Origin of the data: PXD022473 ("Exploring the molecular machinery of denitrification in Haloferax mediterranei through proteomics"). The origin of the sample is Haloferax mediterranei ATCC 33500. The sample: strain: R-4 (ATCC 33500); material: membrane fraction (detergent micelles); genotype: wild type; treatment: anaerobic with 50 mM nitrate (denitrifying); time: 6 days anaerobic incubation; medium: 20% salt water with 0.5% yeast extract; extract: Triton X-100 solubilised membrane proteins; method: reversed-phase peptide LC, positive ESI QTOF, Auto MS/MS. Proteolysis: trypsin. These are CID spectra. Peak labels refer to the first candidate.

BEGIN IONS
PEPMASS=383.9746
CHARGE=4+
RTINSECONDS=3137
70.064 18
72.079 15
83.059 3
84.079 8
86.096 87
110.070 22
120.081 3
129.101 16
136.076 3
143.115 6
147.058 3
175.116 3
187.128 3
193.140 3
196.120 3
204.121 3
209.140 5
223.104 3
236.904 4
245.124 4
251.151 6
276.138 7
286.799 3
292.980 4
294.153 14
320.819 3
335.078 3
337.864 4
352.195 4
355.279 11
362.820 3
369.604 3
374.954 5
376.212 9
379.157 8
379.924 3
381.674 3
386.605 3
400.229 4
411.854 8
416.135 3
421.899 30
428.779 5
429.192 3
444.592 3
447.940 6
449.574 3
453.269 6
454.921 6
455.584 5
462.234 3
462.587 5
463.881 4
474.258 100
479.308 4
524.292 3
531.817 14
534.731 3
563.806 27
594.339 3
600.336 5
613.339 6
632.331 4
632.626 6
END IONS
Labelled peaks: 175.116 = y1+, 613.339 = y5+, 563.806 = y9++, 376.212 = y9+++, 632.331 = y10++, 421.899 = y10+++, 454.921 = y11+++, 204.121 = b4++, 352.195 = y3-NH3+, 600.336 = y10-CH4SO++, 143.115 = a2+, 245.124 = int(PF), 294.153 = int(GVH), 70.064 = Imm-P, 72.079 = Imm-V, 86.096 = Imm-L/I, 110.070 = Imm-H, 120.081 = Imm-F
Peptide matches:
1. LGVHPM[Oxidation]LRPFPPR (75%)
Observed mass: 1531.869 Da